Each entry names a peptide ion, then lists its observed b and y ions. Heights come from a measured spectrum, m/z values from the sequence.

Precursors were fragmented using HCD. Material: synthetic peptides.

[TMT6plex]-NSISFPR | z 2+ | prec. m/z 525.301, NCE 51
[
175.12/42 "y1"
272.17/27 "y2"
344.21/43 "b1"
419.24/5 "y3"
431.25/100 "b2"
506.27/8 "y4"
544.33/35 "b3"
619.36/3 "y5"
631.36/24 "b4"
706.39/4 "y6"
]

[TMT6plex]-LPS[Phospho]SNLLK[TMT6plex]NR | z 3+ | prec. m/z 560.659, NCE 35
[
175.12/35 "y1"
289.16/7 "y2"
323.71/6 "y3^2"
343.25/100 "b1"
380.26/14 "y4^2"
436.80/13 "y5^2"
493.82/7 "y6^2"
537.34/63 "y7^2"
646.42/4 "y3"
759.50/3 "y4"
921.46/3 "b6"
]

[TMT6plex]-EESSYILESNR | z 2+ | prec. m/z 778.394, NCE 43
[
175.12/78 "y1"
289.16/12 "y2"
359.21/39 "b1"
376.19/60 "y3"
488.26/28 "b2"
505.24/12 "y4"
575.29/23 "b3"
618.32/13 "y5"
662.32/73 "b4"
731.40/10 "y6"
825.38/100 "b5"
894.47/11 "y7"
938.47/51 "b6"
981.50/7 "y8"
1051.55/11 "b7"
1068.53/15 "y9"
1180.59/9 "b8"
1197.57/10 "y10"
1381.67/10 "b10"
]

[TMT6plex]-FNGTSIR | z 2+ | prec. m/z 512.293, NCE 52
[
175.12/100 "y1"
288.20/6 "y2"
375.24/5 "y3"
377.24/30 "b1"
476.28/1 "y4"
491.28/18 "b2"
533.30/2 "y5"
548.30/18 "b3"
647.35/3 "y6"
649.35/9 "b4"
736.38/2 "b5"
]

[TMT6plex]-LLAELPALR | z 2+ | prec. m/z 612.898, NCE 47
[
175.12/100 "y1"
288.20/9 "y2"
343.25/65 "b1"
359.24/3 "y3"
456.29/19 "y4"
456.34/34 "b2"
527.38/46 "b3"
569.38/41 "y5"
656.42/100 "b4"
698.42/4 "y6"
769.50/33 "b5"
866.55/4 "b6"
882.54/15 "y8"
937.59/2 "b7"
]

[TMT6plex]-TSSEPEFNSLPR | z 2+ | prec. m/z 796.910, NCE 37
[
175.12/18 "y1"
272.17/40 "y2"
331.22/30 "b1"
385.26/11 "y3"
418.25/20 "b2"
472.29/12 "y4"
505.28/23 "b3"
586.33/8 "y5"
634.32/100 "b4"
731.38/5 "b5"
733.40/36 "y6"
860.42/64 "b6"
862.44/4 "y7"
959.49/94 "y8"
1007.49/19 "b7"
1088.54/9 "y9"
1121.53/15 "b8"
1175.57/15 "y10"
1208.56/18 "b9"
1262.60/30 "y11"
1321.65/7 "b10"
]

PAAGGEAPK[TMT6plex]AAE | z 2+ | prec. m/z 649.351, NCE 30
[
169.10/38 "b2"
240.13/30 "b3"
297.16/14 "b4"
354.18/8 "b5"
483.22/22 "b6"
504.79/10 "b9^2"
540.31/16 "b10^2"
554.26/34 "b7"
575.82/20 "b11^2"
744.45/100 "y5"
815.48/42 "y6"
944.53/13 "y7"
1001.55/17 "y8"
1058.57/36 "y9"
1129.61/35 "y10"
1200.64/19 "y11"
]

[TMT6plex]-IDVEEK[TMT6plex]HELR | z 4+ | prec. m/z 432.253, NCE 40
[
175.12/25 "y1"
277.66/10 "y4^2"
288.20/31 "y2"
304.53/2 "y5^3"
343.25/19 "b1"
417.25/19 "y3"
456.28/8 "y5^2"
458.28/100 "b2"
520.81/7 "y6^2"
554.30/13 "y4"
557.35/19 "b3"
585.33/7 "y7^2"
586.85/6 "b6^2"
634.86/2 "y8^2"
686.39/13 "b4"
692.38/3 "y9^2"
815.43/4 "b5"
]

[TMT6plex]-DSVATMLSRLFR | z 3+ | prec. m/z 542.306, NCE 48
[
175.12/88 "y1"
218.14/1 "y3^2"
296.19/2 "y4^2"
322.19/25 "y2"
339.71/3 "y5^2"
345.20/39 "b1"
396.25/4 "y6^2"
432.23/100 "b2"
435.27/25 "y3"
461.77/6 "y7^2"
512.29/3 "y8^2"
531.30/100 "b3"
547.81/7 "y9^2"
591.37/2 "y4"
595.82/7 "b9^2"
597.34/3 "y10^2"
602.33/90 "b4"
640.86/19 "y11^2"
652.37/2 "b10^2"
678.40/3 "y5"
703.38/46 "b5"
725.90/2 "b11^2"
834.42/8 "b6"
947.51/3 "b7"
1023.58/2 "y8"
1094.61/3 "y9"
]